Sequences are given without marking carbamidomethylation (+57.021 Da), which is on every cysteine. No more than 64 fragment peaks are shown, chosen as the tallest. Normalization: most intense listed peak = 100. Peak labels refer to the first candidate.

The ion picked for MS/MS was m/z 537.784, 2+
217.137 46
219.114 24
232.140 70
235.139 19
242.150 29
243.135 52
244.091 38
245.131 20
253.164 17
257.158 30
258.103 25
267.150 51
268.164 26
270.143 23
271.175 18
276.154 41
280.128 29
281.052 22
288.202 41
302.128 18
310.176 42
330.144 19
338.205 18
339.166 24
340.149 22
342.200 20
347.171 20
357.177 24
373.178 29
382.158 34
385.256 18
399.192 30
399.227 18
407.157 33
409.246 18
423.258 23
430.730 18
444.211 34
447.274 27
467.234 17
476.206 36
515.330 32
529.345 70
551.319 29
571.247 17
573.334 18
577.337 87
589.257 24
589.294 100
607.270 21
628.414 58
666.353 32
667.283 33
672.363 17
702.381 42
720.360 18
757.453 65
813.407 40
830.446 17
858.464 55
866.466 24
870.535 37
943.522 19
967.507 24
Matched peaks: y2 +GR at 232.140, y3 +D at 347.171, y4 +E at 476.206, y5 +L at 589.294, y6 +I at 702.381, y7 +Q at 830.446, y8 +L at 943.522, b2 +ML at 245.131, y3-NH3 at 330.144, y7-NH3 at 813.407, a2 at 217.137
First choice: MLQILEDGR (prob. 99%)
Mods: none; Molecular formula: C45H79N13O15S; Cleavages seen: 7 of 8; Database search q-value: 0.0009; Residues whose order the peaks leave open: G8-R9

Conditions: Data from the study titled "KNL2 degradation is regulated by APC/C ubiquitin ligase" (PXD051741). Sample origin: Arabidopsis thaliana. Conditions of this sample: extract: IgG bead affinity purification, in-gel tryptic digest. Enzyme used for proteolysis: trypsin. The spectra were recorded on maXis.